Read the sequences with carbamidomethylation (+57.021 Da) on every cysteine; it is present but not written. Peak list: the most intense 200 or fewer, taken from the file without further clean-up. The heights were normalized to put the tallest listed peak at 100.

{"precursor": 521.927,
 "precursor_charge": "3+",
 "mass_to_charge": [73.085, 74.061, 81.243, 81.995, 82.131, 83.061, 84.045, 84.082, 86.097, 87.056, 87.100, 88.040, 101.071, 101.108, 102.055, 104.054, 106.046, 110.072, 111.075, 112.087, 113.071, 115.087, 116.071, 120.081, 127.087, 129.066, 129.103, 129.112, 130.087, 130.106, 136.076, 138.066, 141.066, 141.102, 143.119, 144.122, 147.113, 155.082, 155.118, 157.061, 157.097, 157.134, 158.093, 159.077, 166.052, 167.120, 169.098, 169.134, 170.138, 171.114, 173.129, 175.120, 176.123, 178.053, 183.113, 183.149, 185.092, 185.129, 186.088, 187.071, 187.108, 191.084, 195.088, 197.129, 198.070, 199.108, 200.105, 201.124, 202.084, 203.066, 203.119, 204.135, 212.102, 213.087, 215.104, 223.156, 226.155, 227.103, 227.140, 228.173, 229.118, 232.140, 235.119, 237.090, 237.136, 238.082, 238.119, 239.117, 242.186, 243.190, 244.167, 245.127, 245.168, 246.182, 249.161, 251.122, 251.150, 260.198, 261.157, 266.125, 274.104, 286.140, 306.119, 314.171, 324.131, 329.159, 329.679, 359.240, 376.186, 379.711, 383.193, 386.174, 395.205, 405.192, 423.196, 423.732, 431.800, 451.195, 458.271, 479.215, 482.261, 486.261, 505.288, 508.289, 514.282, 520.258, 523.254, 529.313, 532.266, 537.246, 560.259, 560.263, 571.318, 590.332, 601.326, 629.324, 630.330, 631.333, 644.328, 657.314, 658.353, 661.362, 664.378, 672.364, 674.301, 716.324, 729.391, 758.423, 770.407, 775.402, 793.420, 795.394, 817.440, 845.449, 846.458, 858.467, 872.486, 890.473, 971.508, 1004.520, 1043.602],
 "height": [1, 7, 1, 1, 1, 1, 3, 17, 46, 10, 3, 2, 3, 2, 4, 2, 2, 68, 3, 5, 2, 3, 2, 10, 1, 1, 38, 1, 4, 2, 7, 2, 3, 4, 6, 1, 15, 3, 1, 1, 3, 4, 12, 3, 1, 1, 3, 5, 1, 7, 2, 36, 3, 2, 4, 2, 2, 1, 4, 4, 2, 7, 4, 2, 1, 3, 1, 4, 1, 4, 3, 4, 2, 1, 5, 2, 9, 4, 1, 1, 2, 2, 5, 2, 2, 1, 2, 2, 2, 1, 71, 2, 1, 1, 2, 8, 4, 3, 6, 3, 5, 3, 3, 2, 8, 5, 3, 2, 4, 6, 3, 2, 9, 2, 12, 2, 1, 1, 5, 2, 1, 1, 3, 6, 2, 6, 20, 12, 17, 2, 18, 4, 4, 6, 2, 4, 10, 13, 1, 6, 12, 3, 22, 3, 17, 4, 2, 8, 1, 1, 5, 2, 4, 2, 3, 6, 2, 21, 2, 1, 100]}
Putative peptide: HGEVHNPEGVLYGR
Estimated confidence: high
Elemental formula: C68H102N22O21
Theoretical neutral mass: 1562.7590 Da
Share of listed intensity explained: 36%
Bonds covered: 12 of 13
Protein's organism: Streptomyces rimosus
Measured neutral mass: 1562.759 Da
Residues the ladder does not order: H1-G2
Fragment matches:
84.045	imm. E-H2O
86.097	imm. L/I
87.056	imm. N
87.100	imm. L/I isotope
102.055	imm. E
110.072	imm. H
111.075	imm. H isotope
112.087	imm. R-NH3
129.112	imm. R
136.076	imm. Y
158.093	y1-NH3
175.120	y1
176.123	y1 isotope
195.088	b2
212.102	b4(2+)
232.140	y2
286.140	GEV internal
306.119	b3-H2O
324.131	b3
383.193	PEGV internal
395.205	y3
405.192	b4-H2O
423.196	b4
479.215	b9(2+)
508.289	y4
532.266	a5
560.259	b5
590.332	y5-NH3
664.378	y6
674.301	b6
793.420	y7
890.473	y8
1004.520	y9

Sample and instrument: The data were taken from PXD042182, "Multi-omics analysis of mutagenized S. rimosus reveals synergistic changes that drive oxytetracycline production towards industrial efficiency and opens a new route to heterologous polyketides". Sample from Streptomyces rimosus subsp. rimosus. The sample: material: cells. The protease used was trypsin. Tandem mass spectra were obtained on Q Exactive HF. Fragments with a clear isotope pattern were recalculated as singly charged ions.